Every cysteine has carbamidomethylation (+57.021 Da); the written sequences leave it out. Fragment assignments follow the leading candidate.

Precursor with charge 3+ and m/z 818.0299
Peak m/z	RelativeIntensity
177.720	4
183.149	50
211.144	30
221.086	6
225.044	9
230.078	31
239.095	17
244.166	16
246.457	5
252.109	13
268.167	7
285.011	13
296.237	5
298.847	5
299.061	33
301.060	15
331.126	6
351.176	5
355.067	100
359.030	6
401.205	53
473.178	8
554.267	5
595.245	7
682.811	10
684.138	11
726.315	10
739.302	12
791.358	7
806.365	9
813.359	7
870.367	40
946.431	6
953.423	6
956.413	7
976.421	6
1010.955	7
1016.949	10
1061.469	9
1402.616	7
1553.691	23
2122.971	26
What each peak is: 244.166 y2 | 554.267 y4 | 726.315 y6 | 870.367 y8 | 956.413 y17++ | 230.078 b2 | 331.126 b3 | 806.365 y8-CH4SO
Proposed peptide: NDTPIIGHYDVNNEGSGDM(+15.99)YPK (prob. 90%)
Molecular formula: C104H154N28O39S
Explained intensity: 19%
Bond coverage: 7 of 21
Precursor neutral mass: 2451.068 Da
Order not fixed by the main ion series: N1-D2, P4-I5, I6-E14, G15-S16, G17-D18, M19-Y20, P21-K22

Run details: The sample material stems from Flavobacterium johnsoniae. Cells cross-linked with DSSO, lysed in DDM, anti-GFP agarose pull-down, short SDS-PAGE stacking, in-gel trypsin digest; nanoLC C18 50 cm, Q Exactive Plus, data-dependent top-10 HCD, label-free quantification. Recorded for this sample: strain: CJ1827 (streptomycin-resistant derivative of ATCC 17061); material: cell lysate; medium: Casitone Yeast Extract (CYE); extract: anti-GFP co-immunoprecipitation after DSSO cross-linking. For digestion, trypsin was used. Instrument used: Q Exactive Plus. Fragment m/z values are singly charged equivalents where a charge could be assigned, and as recorded otherwise.